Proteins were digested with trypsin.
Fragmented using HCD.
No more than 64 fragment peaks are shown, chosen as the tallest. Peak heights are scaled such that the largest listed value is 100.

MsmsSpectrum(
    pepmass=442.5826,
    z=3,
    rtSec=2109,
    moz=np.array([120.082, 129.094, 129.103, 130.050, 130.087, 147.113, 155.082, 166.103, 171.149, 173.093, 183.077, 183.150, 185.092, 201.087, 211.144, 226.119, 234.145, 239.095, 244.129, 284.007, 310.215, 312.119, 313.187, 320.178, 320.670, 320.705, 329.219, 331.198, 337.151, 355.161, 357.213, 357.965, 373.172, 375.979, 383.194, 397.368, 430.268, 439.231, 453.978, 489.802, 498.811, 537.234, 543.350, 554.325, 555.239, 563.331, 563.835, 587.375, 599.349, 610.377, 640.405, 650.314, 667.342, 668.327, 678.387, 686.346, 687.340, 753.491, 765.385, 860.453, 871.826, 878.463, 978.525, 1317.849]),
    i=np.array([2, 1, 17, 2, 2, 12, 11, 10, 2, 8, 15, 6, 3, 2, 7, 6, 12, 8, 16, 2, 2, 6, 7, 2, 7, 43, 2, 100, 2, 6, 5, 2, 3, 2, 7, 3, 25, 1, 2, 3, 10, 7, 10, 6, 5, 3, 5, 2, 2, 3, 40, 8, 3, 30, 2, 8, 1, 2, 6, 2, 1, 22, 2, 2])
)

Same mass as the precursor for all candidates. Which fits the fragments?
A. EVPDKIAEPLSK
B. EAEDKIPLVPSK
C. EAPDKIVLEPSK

It is B, EAEDKIPLVPSK. Count the b and y ions that match: 2 for A, 12 for B and 6 for C.

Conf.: 99%
Fragment ions: 331.198 y3 | 320.705 y6++ | 640.405 y6 | 668.327 b6-H2O | 430.268 y4 | 878.463 b8-H2O | 129.103 y1-H2O | 244.129 internal DK | 183.077 b2-H2O | 147.113 y1 | 234.145 y2 | 543.350 y5 | 498.811 y9++ | 166.103 y3++ | 173.093 a2 | 313.187 y3-H2O | 383.194 b7-H2O++ | 211.144 internal IP | 355.161 internal EDK-H2O | 554.325 y10-H2O++ | 765.385 b7-H2O | 312.119 b3-H2O | 183.150 internal IP-CO | 357.213 internal DKI | 555.239 b5-H2O | 563.331 y10++ | 373.172 internal EDK | 185.092 internal PS | 489.802 y9-H2O++ | 201.087 b2 | 310.215 internal PLV | 753.491 y7 | 130.087 y1-NH3 | 978.525 b9-NH3